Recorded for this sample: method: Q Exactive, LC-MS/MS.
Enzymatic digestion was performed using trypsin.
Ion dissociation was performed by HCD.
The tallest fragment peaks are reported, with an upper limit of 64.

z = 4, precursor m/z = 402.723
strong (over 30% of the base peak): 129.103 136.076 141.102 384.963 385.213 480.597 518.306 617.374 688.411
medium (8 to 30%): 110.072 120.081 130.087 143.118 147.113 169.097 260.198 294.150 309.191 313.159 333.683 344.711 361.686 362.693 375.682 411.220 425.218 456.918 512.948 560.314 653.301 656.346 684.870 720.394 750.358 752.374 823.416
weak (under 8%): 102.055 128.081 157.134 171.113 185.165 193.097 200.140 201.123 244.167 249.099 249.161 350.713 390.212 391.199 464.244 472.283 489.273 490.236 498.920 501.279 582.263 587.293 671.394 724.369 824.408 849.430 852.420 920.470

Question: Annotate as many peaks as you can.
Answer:
147.113 y1 +K
518.306 y5
617.374 y6 +V
309.191 y6++
688.411 y7 +A
344.711 y7++
684.870 y12++
456.918 y12+++
720.394 y13++ +A
480.597 y13+++
512.948 y14+++ +P
384.963 y14++++
169.097 b2 +AP
920.470 b8
129.103 y1-H2O
130.087 y1-NH3
501.279 y5-NH3
141.102 a2
143.118 internal VA-CO
171.113 internal VA
587.293 internal PAFRD
750.358 internal PAFRDY
120.081 imm(F)
136.076 imm(Y)
385.213 y14++++ isotope

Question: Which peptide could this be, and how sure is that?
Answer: APAFRDYVAVARGSK
Chance of being right: 99%
Next best: -